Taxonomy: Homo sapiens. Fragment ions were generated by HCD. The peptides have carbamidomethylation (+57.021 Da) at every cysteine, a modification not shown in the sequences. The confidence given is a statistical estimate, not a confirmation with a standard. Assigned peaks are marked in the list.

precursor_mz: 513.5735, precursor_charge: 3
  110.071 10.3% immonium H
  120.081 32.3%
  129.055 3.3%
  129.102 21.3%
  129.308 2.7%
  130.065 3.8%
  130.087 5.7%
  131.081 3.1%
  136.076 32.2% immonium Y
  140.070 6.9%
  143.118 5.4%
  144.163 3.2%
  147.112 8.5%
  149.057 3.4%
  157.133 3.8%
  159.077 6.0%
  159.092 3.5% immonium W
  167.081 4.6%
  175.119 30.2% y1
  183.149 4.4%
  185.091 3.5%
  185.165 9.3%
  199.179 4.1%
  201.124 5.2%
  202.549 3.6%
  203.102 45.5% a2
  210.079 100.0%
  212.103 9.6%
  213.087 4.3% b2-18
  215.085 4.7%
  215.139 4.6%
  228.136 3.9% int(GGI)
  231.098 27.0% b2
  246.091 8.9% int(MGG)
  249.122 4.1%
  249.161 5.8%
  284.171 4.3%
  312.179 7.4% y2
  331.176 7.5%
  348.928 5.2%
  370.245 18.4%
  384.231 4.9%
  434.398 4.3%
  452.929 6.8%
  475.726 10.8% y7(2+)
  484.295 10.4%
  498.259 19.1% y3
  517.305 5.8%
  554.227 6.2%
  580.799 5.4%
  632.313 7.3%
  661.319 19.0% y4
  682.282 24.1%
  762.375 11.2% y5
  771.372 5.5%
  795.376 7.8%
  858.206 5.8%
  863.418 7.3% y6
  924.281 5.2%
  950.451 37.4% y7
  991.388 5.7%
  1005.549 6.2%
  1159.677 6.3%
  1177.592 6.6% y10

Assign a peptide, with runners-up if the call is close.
{"TEMGGISTTYWHR": "99%"}

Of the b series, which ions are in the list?
b2.

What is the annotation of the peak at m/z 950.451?
The peak at m/z 950.451 belongs to y7, i.e. the last 7 residues (STTYWHR), charge 1+.

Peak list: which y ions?
y1, y2, y3, y4, y5, y6, y7 and y10.

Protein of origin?
Putative uncharacterized protein PKD1L1-AS1 (PKD1L1-AS1, Q9H7B7), residues 87 to 99.